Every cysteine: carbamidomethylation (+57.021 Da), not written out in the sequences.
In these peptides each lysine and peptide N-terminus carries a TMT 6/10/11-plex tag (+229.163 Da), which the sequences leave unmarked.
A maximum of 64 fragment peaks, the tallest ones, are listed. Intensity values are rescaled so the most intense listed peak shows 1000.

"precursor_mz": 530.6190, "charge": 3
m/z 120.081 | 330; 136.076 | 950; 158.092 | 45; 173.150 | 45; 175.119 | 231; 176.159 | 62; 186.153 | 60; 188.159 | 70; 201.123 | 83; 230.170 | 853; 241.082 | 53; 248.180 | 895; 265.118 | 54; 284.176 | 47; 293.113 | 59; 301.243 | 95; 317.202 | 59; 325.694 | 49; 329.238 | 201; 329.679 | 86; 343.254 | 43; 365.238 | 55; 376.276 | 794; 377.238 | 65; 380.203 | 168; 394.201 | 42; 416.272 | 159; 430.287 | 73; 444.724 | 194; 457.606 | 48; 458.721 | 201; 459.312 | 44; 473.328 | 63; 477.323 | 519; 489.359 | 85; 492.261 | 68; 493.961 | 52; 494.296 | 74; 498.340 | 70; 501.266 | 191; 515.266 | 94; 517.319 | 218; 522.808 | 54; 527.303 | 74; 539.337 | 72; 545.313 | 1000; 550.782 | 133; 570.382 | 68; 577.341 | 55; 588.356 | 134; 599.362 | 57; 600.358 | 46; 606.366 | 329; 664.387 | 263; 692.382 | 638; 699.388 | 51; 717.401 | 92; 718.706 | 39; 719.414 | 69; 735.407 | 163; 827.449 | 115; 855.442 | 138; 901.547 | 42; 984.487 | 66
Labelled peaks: b3 545.313, immonium Y 136.076, cleaved tag 230.170, y1 376.276, b4 692.382, y2 477.323, immonium F 120.081, y3 606.366, a4 664.387, a3 517.319, b1 329.238, y4 735.407, b2 416.272, b5 855.442, y3-18 588.356, a5 827.449, a1 301.243, y4-18 717.401, b3-18 527.303, b6 984.487, int YE 293.113, int YE-28 265.118, y2-18 459.312
Putative peptide: VSEFYEETK (99%)
Mods: only the fixed ones | Precursor error: -2.4 ppm | Bond coverage: 8 of 8 | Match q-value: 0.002 | Protein match: Probable bifunctional dTTP/UTP pyrophosphatase/methyltransferase protein (ASMTL, O95671) | Residues: 141-149 | Organism: Homo sapiens | Observed mass: 1588.835 Da

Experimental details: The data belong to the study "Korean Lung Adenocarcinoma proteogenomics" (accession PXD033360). This one is from Homo sapiens. Conditions of this sample: material: lung tissue; clinical group: never-smoker lung adenocarcinoma without EGFR or ALK alteration; extract: tryptic peptides, high-pH reversed-phase fraction, global proteome; fraction: 4. The peptides come from proteins digested with trypsin. Fragmentation was carried out by HCD, with Q Exactive as the instrument.